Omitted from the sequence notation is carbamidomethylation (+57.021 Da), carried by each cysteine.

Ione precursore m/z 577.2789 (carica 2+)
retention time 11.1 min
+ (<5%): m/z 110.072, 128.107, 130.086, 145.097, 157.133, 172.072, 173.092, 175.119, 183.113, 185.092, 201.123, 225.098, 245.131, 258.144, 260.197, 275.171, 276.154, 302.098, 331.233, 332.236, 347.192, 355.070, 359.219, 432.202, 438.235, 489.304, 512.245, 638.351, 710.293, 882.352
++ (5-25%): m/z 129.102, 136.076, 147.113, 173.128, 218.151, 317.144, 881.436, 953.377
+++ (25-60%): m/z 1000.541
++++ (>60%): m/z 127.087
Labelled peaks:
* 147.113 = y1
* 129.102 = y1-H2O
* 881.436 = y9
* 136.076 = imm. Y
* 218.151 = y2
* 130.086 = y1-NH3
* 201.123 = y2-NH3
* 438.235 = y4
* 172.072 = b2
* 275.171 = y3
* 258.144 = y3-NH3
* 638.351 = y6
Peptide candidates:
1. NGTGGESIYGAK (prob. 99%)
Mods: none | Elemental formula: C48H76N14O19 | Calculated monoisotopic mass: 1152.5411 Da | Explained intensity: 21% | Measured neutral mass: 1152.543 Da | Order taken from the database: N1-G2, G4-E6, S7-I8

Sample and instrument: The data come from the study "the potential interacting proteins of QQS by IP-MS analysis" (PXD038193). Sample origin: Arabidopsis thaliana. The digest was prepared with trypsin. Tandem mass spectra were obtained on LTQ by means of HCD fragmentation.